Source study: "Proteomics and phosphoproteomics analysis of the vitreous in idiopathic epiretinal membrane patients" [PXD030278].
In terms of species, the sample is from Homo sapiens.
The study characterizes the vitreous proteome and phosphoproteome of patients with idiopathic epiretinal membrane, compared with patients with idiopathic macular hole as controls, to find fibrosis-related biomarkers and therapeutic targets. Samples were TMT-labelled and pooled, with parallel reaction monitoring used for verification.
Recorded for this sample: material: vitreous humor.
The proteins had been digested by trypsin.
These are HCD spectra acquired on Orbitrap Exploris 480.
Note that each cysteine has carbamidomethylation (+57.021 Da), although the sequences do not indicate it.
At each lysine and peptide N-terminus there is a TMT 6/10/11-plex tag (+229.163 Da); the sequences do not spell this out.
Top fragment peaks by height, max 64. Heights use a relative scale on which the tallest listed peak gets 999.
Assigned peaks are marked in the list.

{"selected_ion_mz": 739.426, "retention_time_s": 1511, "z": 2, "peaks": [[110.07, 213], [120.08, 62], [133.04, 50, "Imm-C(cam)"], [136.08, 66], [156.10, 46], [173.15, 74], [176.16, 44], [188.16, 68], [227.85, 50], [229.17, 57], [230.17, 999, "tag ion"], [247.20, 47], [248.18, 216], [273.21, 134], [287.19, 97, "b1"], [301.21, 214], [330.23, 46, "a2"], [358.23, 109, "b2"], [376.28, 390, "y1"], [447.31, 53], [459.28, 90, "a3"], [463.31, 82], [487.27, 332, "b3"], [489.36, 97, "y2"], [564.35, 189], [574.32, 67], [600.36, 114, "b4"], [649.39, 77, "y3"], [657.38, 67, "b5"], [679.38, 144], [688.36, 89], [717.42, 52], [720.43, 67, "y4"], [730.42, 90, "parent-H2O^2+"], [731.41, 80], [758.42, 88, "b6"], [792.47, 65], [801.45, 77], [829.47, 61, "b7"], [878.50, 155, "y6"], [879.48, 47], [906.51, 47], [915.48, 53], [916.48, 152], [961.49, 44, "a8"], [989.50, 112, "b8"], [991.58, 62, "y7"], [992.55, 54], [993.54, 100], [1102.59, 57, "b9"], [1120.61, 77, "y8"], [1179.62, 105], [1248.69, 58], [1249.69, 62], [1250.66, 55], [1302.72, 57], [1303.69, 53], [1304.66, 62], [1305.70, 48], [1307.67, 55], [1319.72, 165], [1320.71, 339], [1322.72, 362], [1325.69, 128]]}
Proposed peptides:
1. GAELGTACLK - 0.99
Modifications: only the fixed ones
Calculated monoisotopic mass: 1476.8376 Da
Matched intensity: 44%
Backbone bonds with an ion: 9 of 9
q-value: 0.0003